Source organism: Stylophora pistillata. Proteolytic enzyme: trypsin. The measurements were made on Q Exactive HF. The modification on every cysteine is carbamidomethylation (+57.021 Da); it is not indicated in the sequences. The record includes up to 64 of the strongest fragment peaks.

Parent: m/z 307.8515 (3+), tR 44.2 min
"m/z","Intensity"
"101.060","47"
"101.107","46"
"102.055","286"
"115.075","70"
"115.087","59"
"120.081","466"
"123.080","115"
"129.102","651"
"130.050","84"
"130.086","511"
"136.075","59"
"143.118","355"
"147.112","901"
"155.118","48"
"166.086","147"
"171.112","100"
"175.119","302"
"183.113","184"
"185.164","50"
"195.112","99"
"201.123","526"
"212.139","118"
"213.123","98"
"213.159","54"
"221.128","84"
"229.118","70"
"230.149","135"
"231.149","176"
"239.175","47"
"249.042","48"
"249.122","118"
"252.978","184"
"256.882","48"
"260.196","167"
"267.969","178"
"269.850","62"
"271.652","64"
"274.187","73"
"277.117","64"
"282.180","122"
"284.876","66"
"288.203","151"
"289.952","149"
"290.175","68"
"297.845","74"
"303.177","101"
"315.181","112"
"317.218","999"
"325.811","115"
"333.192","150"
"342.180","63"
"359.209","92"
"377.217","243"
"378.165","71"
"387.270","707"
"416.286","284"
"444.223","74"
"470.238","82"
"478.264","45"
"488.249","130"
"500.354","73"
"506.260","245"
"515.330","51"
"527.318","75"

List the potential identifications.
KTFEVGLK (prob. 0.99)

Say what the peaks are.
[(147.112, "y1"), (260.196, "y2"), (317.218, "y3"), (416.286, "y4"), (230.149, "b2"), (377.217, "b3"), (506.260, "b4"), (129.102, "y1-H2O"), (130.086, "y1-NH3"), (527.318, "y5-H2O"), (212.139, "b2-H2O"), (213.123, "b2-NH3"), (359.209, "b3-H2O"), (488.249, "b4-H2O"), (101.107, "a1"), (478.264, "a4"), (143.118, "GL-CO internal"), (171.112, "GL internal"), (201.123, "EV-CO internal"), (221.128, "TF-CO internal"), (229.118, "EV internal"), (249.122, "TF internal"), (277.117, "FE internal"), (378.165, "TFE internal"), (102.055, "immonium E"), (120.081, "immonium F")]

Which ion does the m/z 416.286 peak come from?
At m/z 416.286 the ion is y4, which denotes the last 4 residues (VGLK), charge 1+.

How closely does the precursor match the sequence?
Since the calculated m/z is 307.8516, the error works out to -0.5 ppm.